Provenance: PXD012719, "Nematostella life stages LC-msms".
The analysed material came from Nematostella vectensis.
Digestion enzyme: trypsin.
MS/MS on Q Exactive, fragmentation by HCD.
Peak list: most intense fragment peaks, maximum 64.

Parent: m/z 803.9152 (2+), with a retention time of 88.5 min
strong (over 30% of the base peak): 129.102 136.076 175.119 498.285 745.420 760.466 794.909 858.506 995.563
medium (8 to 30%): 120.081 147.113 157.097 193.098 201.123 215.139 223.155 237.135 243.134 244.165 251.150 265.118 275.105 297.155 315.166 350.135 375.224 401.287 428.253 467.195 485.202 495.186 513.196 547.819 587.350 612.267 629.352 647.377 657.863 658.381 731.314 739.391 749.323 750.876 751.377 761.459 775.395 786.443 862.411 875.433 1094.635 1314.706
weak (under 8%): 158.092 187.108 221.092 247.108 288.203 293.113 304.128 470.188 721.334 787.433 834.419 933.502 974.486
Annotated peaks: {"175.119": "y(1)", "288.203": "y(2)", "401.287": "y(3)", "587.350": "y(5)", "658.381": "y(6)", "745.420": "y(7)", "858.506": "y(8)", "995.563": "y(9)", "498.285": "y(9)^2", "1094.635": "y(10)", "547.819": "y(10)^2", "629.352": "y(11)^2", "1314.706": "y(12)", "657.863": "y(12)^2", "739.391": "y(13)^2", "293.113": "b(2)", "350.135": "b(3)", "513.196": "b(4)", "612.267": "b(5)", "749.323": "b(6)", "862.411": "b(7)", "158.092": "y(1)-NH3", "275.105": "b(2)-H2O", "495.186": "b(4)-H2O", "731.314": "b(6)-H2O", "265.118": "a(2)", "485.202": "a(4)", "721.334": "a(6)", "834.419": "a(7)", "794.909": "parent-H2O^2", "193.098": "int(YG-CO)", "201.123": "int(LS)", "215.139": "int(EL-CO)", "221.092": "int(YG)", "223.155": "int(HL-CO)", "237.135": "int(VH)", "243.134": "int(EL)", "251.150": "int(HL)", "136.076": "imm(Y)"}
Peptide call: EYGYVHLSAGELLR [confident]
Monoisotopic mass: 1605.8151 Da; Share of listed intensity explained: 72%; Measured neutral mass: 1605.816 Da; Order taken from the database: G10-E11